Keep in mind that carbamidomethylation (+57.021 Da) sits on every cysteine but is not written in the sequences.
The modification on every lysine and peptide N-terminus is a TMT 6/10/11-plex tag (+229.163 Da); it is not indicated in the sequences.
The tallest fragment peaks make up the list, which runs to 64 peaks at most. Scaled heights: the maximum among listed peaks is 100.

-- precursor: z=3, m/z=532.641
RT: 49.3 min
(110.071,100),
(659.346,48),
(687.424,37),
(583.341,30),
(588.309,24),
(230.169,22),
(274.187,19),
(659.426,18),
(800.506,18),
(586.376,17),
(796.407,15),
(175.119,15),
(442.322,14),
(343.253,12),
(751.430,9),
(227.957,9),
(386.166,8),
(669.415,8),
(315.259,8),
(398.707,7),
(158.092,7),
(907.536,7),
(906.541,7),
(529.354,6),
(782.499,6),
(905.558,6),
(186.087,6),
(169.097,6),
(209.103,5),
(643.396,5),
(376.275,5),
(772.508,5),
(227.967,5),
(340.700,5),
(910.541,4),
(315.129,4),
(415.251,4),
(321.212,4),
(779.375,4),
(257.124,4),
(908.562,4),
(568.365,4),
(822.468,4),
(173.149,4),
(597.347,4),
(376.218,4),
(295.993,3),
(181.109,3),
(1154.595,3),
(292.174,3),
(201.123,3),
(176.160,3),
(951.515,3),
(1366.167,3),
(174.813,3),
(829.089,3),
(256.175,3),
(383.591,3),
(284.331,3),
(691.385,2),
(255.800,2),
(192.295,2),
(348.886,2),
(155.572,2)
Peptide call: IVSGTLHAGQEVR
Reliability: confident
Mods: only the fixed ones
Formula: C66[13C]4H119N20[15N]O21
Matched intensity: 74%
Precursor neutral mass: 1594.901 Da
Matched peaks:
110.071: H immonium
659.346: y6
687.424: b5
588.309: y5
230.169: tag ion
274.187: y2
659.426: a5
800.506: b6
586.376: b4
796.407: y7
175.119: y1
442.322: b2
343.253: b1
386.166: internal-AGQE
669.415: b5-18
315.259: a1
398.707: y7^2
158.092: y1-17
529.354: b3
782.499: b6-18
186.087: internal-GQ
209.103: internal-HA
772.508: a6
315.129: internal-GQE
779.375: y7-17
257.124: internal-AGQ
568.365: b4-18
597.347: b10^2
181.109: internal-HA-28
1154.595: y11
256.175: y2-18

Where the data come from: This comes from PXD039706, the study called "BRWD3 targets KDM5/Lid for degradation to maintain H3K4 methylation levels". Organism(s): Drosophila melanogaster. Sample conditions: material: embryos; time: 18-24 h after egg laying; extract: anti-HA immunoprecipitation; mixed conditions: BRWD3-HA IP and Oregon-R control IP, 3 replicates each. Proteolysis: trypsin. Data were collected with HCD fragmentation on Orbitrap Fusion.